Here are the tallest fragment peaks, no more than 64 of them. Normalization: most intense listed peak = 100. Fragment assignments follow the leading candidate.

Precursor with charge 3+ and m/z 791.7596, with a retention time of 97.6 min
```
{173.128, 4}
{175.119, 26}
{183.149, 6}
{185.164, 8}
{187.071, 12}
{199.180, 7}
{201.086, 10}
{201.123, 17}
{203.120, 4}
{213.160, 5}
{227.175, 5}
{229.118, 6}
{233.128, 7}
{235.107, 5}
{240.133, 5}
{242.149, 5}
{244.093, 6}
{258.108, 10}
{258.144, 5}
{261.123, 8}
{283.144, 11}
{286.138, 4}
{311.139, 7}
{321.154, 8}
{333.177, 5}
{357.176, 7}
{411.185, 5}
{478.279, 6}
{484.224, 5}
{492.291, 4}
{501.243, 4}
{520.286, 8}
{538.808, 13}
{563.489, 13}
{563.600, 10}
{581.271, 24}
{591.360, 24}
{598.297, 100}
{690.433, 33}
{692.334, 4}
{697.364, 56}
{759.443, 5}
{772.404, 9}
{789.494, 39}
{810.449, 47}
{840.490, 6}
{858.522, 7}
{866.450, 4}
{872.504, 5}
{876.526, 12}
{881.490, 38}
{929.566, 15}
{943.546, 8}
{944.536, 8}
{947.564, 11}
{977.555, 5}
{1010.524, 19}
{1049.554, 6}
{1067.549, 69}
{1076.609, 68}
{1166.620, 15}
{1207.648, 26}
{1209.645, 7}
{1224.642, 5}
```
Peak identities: {"175.119": "y1", "185.164": "a2", "187.071": "internal-GE", "201.086": "internal-AE", "213.160": "b2", "233.128": "internal-PY-CO", "240.133": "internal-VSA-H2O", "242.149": "internal-LQ", "258.108": "internal-GEA", "258.144": "internal-VSA", "261.123": "internal-PY", "286.138": "internal-VGE", "321.154": "y2-NH3", "357.176": "internal-VGEA", "478.279": "b4", "484.224": "y3-NH3", "492.291": "internal-LQHL", "501.243": "y3", "538.808": "b10++", "581.271": "y4-NH3", "591.360": "b5", "598.297": "y4", "690.433": "b6", "697.364": "y5", "789.494": "b7", "810.449": "y6", "858.522": "b8-H2O", "876.526": "b8", "881.490": "y7", "947.564": "b9", "1010.524": "y8", "1067.549": "y9", "1076.609": "b10", "1166.620": "y10", "1207.648": "b11"}
Hits:
  VLQHLVVSAEMVGEALVPYYR 0.99
Mods: none; Calculated monoisotopic mass: 2372.2562 Da; Error: +0.3 ppm; Matched intensity: 78%; Bonds covered: 17 of 20; Protein match: Parkin coregulated (JEQ12_018997, A0A836A4R0); Location: 119-139; Species: Ovis aries; Order taken from the database: V1-L2, Q3-H4

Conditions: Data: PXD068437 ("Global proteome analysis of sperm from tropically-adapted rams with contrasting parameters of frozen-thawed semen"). The origin of the sample is Ovis aries. Label-free shotgun proteomics of sperm from tropically adapted hair rams classified as high or low semen freezability based on the loss of post-thaw motility. Each ram contributed two pooled sperm samples, from odd- and even-numbered collection days, each run in technical duplicate. The aim was to find proteins linked to sperm cryotolerance. Conditions of this sample: strain: hair sheep. Proteolysis was carried out with trypsin. Acquisition was done on Q Exactive Plus.